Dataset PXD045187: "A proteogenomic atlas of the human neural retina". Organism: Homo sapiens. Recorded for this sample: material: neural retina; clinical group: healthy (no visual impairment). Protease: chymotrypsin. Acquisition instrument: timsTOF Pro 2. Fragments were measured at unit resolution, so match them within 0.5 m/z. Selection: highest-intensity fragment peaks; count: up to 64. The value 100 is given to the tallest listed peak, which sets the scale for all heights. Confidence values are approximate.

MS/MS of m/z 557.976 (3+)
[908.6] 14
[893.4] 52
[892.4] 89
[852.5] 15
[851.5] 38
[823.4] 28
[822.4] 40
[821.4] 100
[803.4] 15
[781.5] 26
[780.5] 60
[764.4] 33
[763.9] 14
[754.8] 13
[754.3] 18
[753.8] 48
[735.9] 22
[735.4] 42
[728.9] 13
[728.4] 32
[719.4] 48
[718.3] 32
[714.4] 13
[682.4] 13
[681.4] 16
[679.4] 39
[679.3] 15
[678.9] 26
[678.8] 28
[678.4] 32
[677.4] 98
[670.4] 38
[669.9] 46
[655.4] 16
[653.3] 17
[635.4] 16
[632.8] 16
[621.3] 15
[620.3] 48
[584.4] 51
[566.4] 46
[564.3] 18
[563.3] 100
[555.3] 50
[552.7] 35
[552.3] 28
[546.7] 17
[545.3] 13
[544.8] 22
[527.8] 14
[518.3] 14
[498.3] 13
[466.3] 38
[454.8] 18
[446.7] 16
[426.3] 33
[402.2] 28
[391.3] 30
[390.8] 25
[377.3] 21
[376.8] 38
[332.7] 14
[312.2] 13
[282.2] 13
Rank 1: KKLVDPVAGSGGPGSRF (99%)
Modifications: none
Monoisotopic mass: 1670.9104 Da
Matched intensity: 60%
Bonds covered: 10 of 16
Source protein: CD2 antigen cytoplasmic tail-binding protein 2 (CD2BP2, O95400)
Protein positions: 25-41
Species: Homo sapiens
Observed mass: 1670.906 Da
Cleavage: one end was not made by the enzyme
Labelled peaks:
[908.6] 14 = b9
[893.4] 52 = y10 iso1
[892.4] 89 = y10
[852.5] 15 = b8 iso1
[851.5] 38 = b8
[823.4] 28 = unassigned
[822.4] 40 = y9 iso1
[821.4] 100 = y9
[803.4] 15 = unassigned
[781.5] 26 = b7 iso1
[780.5] 60 = b7
[764.4] 33 = y8
[763.9] 14 = unassigned
[754.8] 13 = unassigned
[754.3] 18 = unassigned
[753.8] 48 = b16++
[735.9] 22 = unassigned
[735.4] 42 = unassigned
[728.9] 13 = unassigned
[728.4] 32 = unassigned
[719.4] 48 = unassigned
[718.3] 32 = unassigned
[714.4] 13 = unassigned
[682.4] 13 = unassigned
[681.4] 16 = b6
[679.4] 39 = unassigned
[679.3] 15 = unassigned
[678.9] 26 = unassigned
[678.8] 28 = unassigned
[678.4] 32 = y7 iso1
[677.4] 98 = y7
[670.4] 38 = unassigned
[669.9] 46 = unassigned
[655.4] 16 = unassigned
[653.3] 17 = unassigned
[635.4] 16 = unassigned
[632.8] 16 = unassigned
[621.3] 15 = y6 iso1
[620.3] 48 = y6
[584.4] 51 = b5
[566.4] 46 = b5-H2O
[564.3] 18 = y5 iso1
[563.3] 100 = y5
[555.3] 50 = b12++
[552.7] 35 = unassigned
[552.3] 28 = p-H2O+++
[546.7] 17 = unassigned
[545.3] 13 = unassigned
[544.8] 22 = y12++
[527.8] 14 = unassigned
[518.3] 14 = unassigned
[498.3] 13 = b10++
[466.3] 38 = y4
[454.8] 18 = b9++
[446.7] 16 = y10++
[426.3] 33 = b8++
[402.2] 28 = unassigned
[391.3] 30 = unassigned
[390.8] 25 = b7++
[377.3] 21 = unassigned
[376.8] 38 = unassigned
[332.7] 14 = unassigned
[312.2] 13 = unassigned
[282.2] 13 = y5++